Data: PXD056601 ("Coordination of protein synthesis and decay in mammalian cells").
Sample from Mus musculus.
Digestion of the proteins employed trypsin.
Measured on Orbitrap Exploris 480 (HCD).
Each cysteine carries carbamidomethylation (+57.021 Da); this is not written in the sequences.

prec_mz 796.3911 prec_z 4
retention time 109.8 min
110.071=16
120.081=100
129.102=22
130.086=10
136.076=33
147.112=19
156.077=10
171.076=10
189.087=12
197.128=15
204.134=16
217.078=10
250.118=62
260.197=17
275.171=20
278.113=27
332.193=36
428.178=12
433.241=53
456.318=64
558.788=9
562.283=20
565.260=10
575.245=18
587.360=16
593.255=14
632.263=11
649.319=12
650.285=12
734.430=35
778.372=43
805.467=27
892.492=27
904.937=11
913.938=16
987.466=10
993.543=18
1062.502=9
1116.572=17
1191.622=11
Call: NYSEGLSVHTHIVSTSNFSETSAFMPVLK - highly likely
Elemental formula: C141H216N36O46S
Monoisotopic mass: 3181.5390 Da
Error: -1.2 ppm
Share of listed intensity explained: 62%
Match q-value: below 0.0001
Protein match: Protein transport protein Sec31A (Sec31a, Q3UPL0)
Measured neutral mass: 3181.535 Da
Order not shown by the fragments: N1-Y2, S3-N17, F18-E20, P26-V27
Peak annotations: 120.081 (immonium F), 456.318 (y4), 250.118 (a2), 734.430 (y6), 136.076 (immonium Y), 278.113 (b2), 805.467 (y7), 892.492 (y8), 129.102 (y1-H2O), 147.112 (y1), 993.543 (y9), 260.197 (y2), 913.938 (b17²⁺), 110.071 (immonium H), 587.360 (y5), 197.128 (internal-PV), 189.087 (internal-ST), 1191.622 (y11-H2O), 904.937 (b17-H2O²⁺), 171.076 (internal-ST-H2O), 130.086 (y1-NH3)